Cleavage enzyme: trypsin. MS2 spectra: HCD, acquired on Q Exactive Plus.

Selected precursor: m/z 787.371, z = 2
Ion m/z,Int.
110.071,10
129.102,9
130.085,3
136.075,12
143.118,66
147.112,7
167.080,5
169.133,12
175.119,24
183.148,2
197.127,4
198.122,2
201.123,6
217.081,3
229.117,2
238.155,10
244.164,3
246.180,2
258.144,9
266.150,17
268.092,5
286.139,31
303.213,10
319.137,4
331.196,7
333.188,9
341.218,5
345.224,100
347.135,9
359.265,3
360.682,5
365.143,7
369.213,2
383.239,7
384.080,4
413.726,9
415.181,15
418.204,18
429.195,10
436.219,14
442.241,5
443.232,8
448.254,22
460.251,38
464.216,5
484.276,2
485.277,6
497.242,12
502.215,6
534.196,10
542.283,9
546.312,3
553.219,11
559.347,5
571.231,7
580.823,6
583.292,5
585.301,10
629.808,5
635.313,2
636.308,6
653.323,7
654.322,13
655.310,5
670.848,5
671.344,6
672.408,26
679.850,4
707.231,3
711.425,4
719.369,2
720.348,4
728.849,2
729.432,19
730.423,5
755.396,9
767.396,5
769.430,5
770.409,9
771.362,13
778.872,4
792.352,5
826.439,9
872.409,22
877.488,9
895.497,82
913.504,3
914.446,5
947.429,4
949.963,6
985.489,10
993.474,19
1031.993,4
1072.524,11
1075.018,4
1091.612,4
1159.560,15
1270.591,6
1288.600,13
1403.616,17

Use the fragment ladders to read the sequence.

The neutral mass calculated from the precursor m/z 787.371 and charge 2+ is 1572.727 Da.

y series (read from the C-terminus; start 19.018, water plus a proton):
y1 147.112: +128.094 = K
y2 246.180: +99.068 = V
y3 383.239: +137.059 = H
y5 585.301: +202.062 = a gap that could be A + M, or D + S
y 771.362: +186.061 = a gap that could be W, or A + D, or E + G
y 872.409: +101.047 = T
y 985.489: +113.080 = L/I
y 1072.524: +87.035 = S
y 1159.560: +87.036 = S
y 1288.600: +129.040 = E
y 1403.616: +115.016 = D
MH+ exceeds the last y ion by 170.12, corresponding to L/I with the terminal +57.02

b series from the N-terminal end, starting value H+ (1.007):
b2 286.139: +285.132 = a gap that could be E + R, or V + W
b3 415.181: +129.042 = E
b4 502.215: +87.034 = S

What the steps support is [Carbamidomethyl]-LDESSLT[186.061 Da][202.062 Da]HVK; they leave the rest open. I and L are not distinguished.

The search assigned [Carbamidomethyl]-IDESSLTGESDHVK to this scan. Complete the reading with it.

GE weighs 186.064, for the gap of 186.061.
SD weighs 202.059, for the gap of 202.062.
Whole peptide: calculated 1572.727 Da, measured 1572.727.

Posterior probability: 85%
Fragment matches:
mz,ion
147.112,y1
246.180,y2
383.239,y3
585.301,y5
771.362,y7
872.409,y8
985.489,y9
1072.524,y10
1159.560,y11
1288.600,y12
1403.616,y13
286.139,b2
415.181,b3
502.215,b4
129.102,y1-H2O
130.085,y1-NH3
1270.591,y12-H2O
571.231,b5-H2O
143.118,a1
258.144,a2
110.071,imm(H)